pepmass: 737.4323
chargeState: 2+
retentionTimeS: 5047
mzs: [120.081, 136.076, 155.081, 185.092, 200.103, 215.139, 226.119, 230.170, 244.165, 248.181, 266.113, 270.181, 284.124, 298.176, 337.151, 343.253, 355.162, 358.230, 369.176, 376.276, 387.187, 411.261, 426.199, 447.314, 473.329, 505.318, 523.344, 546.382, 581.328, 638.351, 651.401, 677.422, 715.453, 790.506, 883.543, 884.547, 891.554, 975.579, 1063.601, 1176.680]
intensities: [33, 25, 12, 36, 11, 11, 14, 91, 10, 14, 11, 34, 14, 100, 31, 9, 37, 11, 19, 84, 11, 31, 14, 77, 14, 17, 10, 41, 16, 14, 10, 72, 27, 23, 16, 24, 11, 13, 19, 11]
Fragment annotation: 376.276 is y1 +K[TMT6plex], 447.314 is y2 +A, 546.382 is y3 +V, 677.422 is y4 +M, 790.506 is y5 +I, 891.554 is y6 +T, 1063.601 is y8 +GD, 1176.680 is y9 +L, 185.092 is b2 +[Acetyl]-AA, 298.176 is b3 +I, 411.261 is b4 +L, 270.181 is a3, 215.139 is internal TI, 387.187 is internal LGDT, 230.170 is whole tag
Best match: [Acetyl]-AAILGDTIMVAK[TMT6plex] (99%)
Intensity explained: 60%
Cleavages seen: 9 of 11
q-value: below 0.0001
From protein: Atypical kinase COQ8A, mitochondrial (COQ8A, Q8NI60)
Residues: 2-13
Protein's organism: Homo sapiens
Residues whose order the peaks leave open: A1-A2, G5-D6

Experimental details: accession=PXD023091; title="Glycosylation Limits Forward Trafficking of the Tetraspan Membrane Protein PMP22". Taxon: Homo sapiens. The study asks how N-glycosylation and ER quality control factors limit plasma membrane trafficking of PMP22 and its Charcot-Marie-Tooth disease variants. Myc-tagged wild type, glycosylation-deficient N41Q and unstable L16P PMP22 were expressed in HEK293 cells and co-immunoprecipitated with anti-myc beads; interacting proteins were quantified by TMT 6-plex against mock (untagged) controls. Digestion of the proteins employed trypsin. The spectra were recorded with HCD fragmentation.